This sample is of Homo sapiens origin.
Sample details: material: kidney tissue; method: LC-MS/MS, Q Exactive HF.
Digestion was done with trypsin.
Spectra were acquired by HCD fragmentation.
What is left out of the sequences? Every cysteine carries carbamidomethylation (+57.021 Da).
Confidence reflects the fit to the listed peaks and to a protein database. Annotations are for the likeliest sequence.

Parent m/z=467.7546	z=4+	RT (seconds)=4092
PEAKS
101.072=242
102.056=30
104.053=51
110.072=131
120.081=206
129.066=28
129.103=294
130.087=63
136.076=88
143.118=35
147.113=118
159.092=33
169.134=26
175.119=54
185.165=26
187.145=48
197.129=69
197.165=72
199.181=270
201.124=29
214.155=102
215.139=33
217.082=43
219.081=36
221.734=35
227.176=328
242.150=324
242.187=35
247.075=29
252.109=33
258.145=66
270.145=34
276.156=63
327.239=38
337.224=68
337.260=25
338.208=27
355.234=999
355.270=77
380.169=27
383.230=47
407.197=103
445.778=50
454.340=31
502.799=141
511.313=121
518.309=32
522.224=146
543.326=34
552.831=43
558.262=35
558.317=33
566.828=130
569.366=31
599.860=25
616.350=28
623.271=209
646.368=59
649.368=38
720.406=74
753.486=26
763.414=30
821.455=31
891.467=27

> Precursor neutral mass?
Subtract 1.00728 from the m/z and multiply the result by 4: 1866.989 Da.

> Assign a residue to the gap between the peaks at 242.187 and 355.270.
The gap equals 113.083 and corresponds to leucine or isoleucine (L/I), which has a residue mass of 113.084.

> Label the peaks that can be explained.
y1: 147.113
y2: 276.156
y3: 407.197
y4: 522.224
y5: 623.271
y9^2: 558.262
b2: 242.187
b3: 355.270
b4: 454.340
b5: 569.366
b7: 753.486
b8^2: 445.778
b9^2: 502.799
b10^2: 566.828
y1-H2O: 129.103
y1-NH3: 130.087
y2-H2O: 258.145
b3-H2O: 337.260
b3-H2O^2: 169.134
b10-NH3^2: 558.317
int. HNQ: 380.169
Imm-Q: 101.072
Imm-E: 102.056
Imm-M: 104.053
Imm-H: 110.072

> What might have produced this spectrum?
KLLVDAIHNQLTDMEK (0.99)